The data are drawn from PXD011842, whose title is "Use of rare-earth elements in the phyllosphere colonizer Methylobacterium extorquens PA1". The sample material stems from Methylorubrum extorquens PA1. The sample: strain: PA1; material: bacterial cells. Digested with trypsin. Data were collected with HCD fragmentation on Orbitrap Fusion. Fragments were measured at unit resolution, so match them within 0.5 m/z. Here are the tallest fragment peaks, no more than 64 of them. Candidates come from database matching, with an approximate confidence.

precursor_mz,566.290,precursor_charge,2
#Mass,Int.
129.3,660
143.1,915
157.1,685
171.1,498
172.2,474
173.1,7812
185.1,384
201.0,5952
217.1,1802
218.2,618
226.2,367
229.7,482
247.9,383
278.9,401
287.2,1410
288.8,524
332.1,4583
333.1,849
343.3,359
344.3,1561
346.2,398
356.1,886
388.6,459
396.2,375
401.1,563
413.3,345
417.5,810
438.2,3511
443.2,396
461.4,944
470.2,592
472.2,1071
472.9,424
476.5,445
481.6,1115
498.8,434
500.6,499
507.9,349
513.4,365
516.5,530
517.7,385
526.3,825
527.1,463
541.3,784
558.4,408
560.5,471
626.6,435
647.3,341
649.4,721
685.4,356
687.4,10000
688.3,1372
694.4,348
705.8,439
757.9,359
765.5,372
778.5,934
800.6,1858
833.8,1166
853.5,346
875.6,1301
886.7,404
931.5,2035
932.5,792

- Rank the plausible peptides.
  {"TVMIPEENAK": "confident, 99%"}

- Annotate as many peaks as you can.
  [(461.4, "y4"), (687.4, "y6"), (344.3, "y6++"), (931.5, "y8"), (201.0, "b2"), (443.2, "y4-H2O"), (173.1, "a2"), (417.5, "a4"), (332.1, "y3 or b3"), (800.6, "y7 or b7"), (688.3, "y6 isotope"), (932.5, "y8 isotope")]

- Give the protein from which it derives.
  Lon protease (lon, A0AAX3WQH4), residues 738 to 747; number of other genes with the same peptide: 1.

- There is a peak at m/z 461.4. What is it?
  The ion y4 accounts for m/z 461.4: the last 4 residues (ENAK), charge 1+.

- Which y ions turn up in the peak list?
  y4, y6 and y8.